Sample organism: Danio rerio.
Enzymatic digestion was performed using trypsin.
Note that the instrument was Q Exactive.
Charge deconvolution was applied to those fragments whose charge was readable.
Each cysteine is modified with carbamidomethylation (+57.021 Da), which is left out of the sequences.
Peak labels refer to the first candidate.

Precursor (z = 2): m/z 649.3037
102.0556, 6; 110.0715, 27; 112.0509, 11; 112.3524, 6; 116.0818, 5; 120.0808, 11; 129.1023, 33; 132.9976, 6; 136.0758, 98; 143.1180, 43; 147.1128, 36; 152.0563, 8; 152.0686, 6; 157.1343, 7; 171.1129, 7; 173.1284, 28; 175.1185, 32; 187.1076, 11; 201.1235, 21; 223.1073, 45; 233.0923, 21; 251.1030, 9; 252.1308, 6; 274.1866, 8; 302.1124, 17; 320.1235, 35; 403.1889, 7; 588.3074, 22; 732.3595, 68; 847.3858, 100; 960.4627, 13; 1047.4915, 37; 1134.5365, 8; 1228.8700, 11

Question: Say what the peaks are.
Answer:
- 175.12: y1
- 274.19: y2
- 588.31: y5
- 732.36: y7
- 847.39: y8
- 960.46: y9
- 1047.49: y10
- 1134.54: y11
- 251.10: b2
- 233.09: b2-H2O
- 320.12: b3-H2O
- 223.11: a2
- 173.13: internal SL-CO
- 201.12: internal SL
- 102.06: imm E
- 136.08: imm Y

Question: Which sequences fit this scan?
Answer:
1. YSSLDGSGQEVR (almost certain, 99%)

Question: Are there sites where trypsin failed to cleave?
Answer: None were missed.

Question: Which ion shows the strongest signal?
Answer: The peak at m/z 847.3858 comes from y8, that is, the last 8 residues (DGSGQEVR), charge 1+.

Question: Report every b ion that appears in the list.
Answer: b2.